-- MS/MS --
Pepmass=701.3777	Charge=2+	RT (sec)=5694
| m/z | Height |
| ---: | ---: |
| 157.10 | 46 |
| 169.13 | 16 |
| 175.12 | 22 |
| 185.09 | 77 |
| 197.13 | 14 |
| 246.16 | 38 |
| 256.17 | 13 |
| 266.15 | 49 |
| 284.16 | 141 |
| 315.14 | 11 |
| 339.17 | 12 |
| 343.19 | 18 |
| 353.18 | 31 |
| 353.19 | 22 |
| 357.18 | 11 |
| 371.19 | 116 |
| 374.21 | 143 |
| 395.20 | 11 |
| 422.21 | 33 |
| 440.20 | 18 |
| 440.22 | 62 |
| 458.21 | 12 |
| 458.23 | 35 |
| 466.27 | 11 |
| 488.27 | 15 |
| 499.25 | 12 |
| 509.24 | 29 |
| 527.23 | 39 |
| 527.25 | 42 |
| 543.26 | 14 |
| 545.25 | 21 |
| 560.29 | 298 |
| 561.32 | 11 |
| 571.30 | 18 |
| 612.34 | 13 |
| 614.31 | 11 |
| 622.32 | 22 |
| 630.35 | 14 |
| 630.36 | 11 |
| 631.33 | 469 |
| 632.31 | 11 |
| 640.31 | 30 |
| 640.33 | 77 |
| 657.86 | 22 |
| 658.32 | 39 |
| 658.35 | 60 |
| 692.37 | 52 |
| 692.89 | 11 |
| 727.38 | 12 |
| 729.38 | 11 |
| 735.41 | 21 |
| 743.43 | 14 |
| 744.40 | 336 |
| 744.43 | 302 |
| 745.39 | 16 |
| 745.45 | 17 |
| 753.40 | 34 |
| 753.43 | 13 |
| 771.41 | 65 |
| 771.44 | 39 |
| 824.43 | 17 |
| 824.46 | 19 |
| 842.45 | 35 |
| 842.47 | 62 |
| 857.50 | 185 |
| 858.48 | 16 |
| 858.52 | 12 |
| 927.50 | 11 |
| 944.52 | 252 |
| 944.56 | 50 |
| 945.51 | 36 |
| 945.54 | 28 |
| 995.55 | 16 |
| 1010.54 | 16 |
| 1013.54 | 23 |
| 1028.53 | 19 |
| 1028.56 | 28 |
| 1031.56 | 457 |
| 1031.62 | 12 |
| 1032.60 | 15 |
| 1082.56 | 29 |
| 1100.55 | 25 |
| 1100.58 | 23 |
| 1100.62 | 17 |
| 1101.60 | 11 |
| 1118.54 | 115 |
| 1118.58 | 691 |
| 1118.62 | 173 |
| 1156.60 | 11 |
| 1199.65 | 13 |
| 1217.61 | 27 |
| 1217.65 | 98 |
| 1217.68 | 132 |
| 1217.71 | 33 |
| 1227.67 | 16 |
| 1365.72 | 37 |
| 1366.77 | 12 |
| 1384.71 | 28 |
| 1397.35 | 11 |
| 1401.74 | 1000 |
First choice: SPVSSSLLAWQAR
Reliability: almost certain, 99%
Other contenders: none found
Calculated monoisotopic mass: 1400.7412 Da; Precursor mass error: -0.3 ppm; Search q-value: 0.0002; Residues the ladder does not order: none
Ions assigned: precursor = 1401.74, y(10) = 1118.58, y(5) = 631.33, y(9) = 1031.56, y(6) = 744.43, y(4) = 560.29, y(8) = 944.52, y(7) = 857.50, y(3) = 374.21, b(3) = 284.16, b(4) = 371.19, y(11) = 1217.65, b(2) = 185.09, b(7)-H2O = 640.33, b(8) = 771.41, b(5)-H2O = 440.22, b(9) = 842.47, b(7) = 658.35, precursor-H2O++ = 692.37, b(3)-H2O = 266.15, a(2) = 157.10, b(6)-H2O = 527.25, y(2) = 246.16, b(8)-H2O = 753.40, b(4)-H2O = 353.18, y(10)-H2O = 1100.58, y(9)-H2O = 1013.54, y(1) = 175.12, y(12)++ = 657.86, b(6) = 545.25, b(10) = 1028.53, b(9)-H2O = 824.46, internal-PVSSSL = 571.30, internal-PV-CO = 169.13, b(10)-H2O = 1010.54, internal-PV = 197.13, a(7) = 630.35, y(4)-NH3 = 543.26, a(8) = 743.43, a(3) = 256.17, y(11)-H2O = 1199.65, y(6)-NH3 = 727.38, y(5)-NH3 = 614.31, internal-WQ = 315.14, b(11) = 1156.60, y(8)-NH3 = 927.50

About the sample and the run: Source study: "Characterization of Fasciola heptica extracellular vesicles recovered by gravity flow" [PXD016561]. Species sampled: Fasciola hepatica. Conditions of this sample: material: extracellular vesicles from excretory-secretory products; time: adult stage, 5 h culture; extract: gravity flow dialysis isolation. The peptides come from proteins digested with trypsin.